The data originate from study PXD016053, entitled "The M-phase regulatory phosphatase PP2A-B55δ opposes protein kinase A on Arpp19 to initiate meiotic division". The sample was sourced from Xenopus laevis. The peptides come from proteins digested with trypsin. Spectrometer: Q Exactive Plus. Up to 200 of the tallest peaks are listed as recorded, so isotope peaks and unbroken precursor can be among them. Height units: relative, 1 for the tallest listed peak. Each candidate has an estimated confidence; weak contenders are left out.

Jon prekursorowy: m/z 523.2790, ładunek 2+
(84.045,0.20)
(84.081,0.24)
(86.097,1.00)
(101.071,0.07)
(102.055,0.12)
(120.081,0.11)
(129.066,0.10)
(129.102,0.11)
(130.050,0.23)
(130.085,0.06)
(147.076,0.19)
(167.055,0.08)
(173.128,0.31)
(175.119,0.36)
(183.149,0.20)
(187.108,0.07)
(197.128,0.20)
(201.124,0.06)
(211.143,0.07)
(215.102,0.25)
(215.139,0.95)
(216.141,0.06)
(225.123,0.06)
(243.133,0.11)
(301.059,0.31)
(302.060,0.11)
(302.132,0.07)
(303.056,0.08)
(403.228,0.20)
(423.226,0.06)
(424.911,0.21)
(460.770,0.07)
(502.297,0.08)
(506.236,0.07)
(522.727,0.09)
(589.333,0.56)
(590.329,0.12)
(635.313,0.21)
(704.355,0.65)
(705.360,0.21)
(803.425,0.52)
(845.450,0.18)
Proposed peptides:
#1 EIVDSVLDR 0.99
Modifications: none | Calculated monoisotopic mass: 1044.5451 Da | Error: -1.6 ppm | Matched intensity: 61% | Bond coverage: 6 of 8 | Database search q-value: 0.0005 | Neutral mass: 1044.543 Da
Ions assigned: 86.097 -> immonium L/I, 215.139 -> a2, 704.355 -> y6, 589.333 -> y5, 803.425 -> y7, 175.119 -> y1, 215.102 -> VD internal, 705.360 -> y6 isotope, 84.045 -> immonium E-H2O, 403.228 -> y3, 102.055 -> a1, 243.133 -> b2, 502.297 -> y4, 187.108 -> SV internal, 302.132 -> VDS internal, 225.123 -> b2-H2O, 216.141 -> a2 isotope